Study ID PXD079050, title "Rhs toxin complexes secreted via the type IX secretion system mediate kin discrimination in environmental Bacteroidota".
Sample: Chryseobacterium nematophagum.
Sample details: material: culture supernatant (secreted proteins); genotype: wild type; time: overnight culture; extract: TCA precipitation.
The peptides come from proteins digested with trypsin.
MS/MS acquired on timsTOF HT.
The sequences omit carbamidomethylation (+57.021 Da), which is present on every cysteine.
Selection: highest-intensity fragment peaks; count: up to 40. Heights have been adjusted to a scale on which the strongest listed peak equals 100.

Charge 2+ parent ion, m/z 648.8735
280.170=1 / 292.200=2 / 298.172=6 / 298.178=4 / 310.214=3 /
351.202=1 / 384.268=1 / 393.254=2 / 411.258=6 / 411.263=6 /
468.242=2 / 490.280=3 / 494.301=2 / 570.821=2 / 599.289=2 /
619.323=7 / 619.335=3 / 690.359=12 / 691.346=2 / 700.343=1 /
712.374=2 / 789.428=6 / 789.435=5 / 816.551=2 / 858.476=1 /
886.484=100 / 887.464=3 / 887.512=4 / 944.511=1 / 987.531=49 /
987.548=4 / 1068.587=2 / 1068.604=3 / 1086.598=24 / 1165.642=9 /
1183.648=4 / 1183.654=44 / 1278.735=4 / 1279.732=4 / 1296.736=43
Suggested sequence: IPVTPVAEAMIR
Certainty: 99%
Modified residues: none; Elemental formula: C58H101N15O16S; Theoretical neutral mass: 1295.7271 Da; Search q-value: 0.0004; Organism: Chryseobacterium nematophagum; Termini: one end was not made by the enzyme; Residues the ladder does not order: A9-R12
Marked peaks: 490.280: y4; 619.323: y5; 690.359: y6; 789.428: y7; 886.484: y8; 987.531: y9; 1086.598: y10; 1183.648: y11; 310.214: b3; 411.258: b4; 1068.587: y10-H2O; 1165.642: y11-H2O; 292.200: b3-H2O; 393.254: b4-H2O; 1296.736: p; 298.178: int. PVT; 468.242: int. PVAEA; 599.289: int. PVAEAM